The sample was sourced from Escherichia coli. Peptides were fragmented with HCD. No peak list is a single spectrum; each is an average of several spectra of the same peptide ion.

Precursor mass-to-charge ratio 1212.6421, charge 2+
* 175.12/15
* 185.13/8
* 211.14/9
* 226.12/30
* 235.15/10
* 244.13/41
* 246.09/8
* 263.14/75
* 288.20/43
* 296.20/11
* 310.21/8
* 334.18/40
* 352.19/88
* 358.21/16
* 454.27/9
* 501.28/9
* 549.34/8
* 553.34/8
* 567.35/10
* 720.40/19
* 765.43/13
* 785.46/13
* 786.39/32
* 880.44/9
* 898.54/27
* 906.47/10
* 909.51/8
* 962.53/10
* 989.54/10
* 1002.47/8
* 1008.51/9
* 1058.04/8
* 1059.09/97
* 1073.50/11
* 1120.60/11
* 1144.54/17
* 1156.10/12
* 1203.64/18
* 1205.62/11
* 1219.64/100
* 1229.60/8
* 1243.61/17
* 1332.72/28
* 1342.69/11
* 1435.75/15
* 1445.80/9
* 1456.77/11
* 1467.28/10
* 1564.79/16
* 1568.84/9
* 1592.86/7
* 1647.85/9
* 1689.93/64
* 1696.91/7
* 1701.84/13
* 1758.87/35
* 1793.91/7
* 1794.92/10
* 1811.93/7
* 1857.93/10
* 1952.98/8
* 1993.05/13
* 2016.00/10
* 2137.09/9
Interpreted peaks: 175.12 -> y1; 288.20 -> y2; 720.40 -> y6; 906.47 -> y8; 1120.60 -> y10; 1435.75 -> y13; 1564.79 -> y14; 1701.84 -> y15; 1758.87 -> y16; 1857.93 -> y17; 2016.00 -> y19; 1008.51 -> y19 2+; 1058.04 -> y20 2+; 1156.10 -> y22 2+; 211.14 -> b2; 310.21 -> b3; 567.35 -> b6; 989.54 -> b10; 1205.62 -> b12; 2137.09 -> b21; 549.34 -> b6-H2O; 1203.64 -> prec-H2O 2+; 296.20 -> int. PVV; 454.27 -> int. PVVSA; 553.34 -> int. PVVSAV
Rank 1: IPVVSAVGHETDVTIADFVADLR
How sure: very strong
Close rivals: nothing close
Modifications: none; Formula: C108H174N28O35; Residues the ladder does not order: S5-A6, T11-D12, T14-I15, A16-D17, F18-D21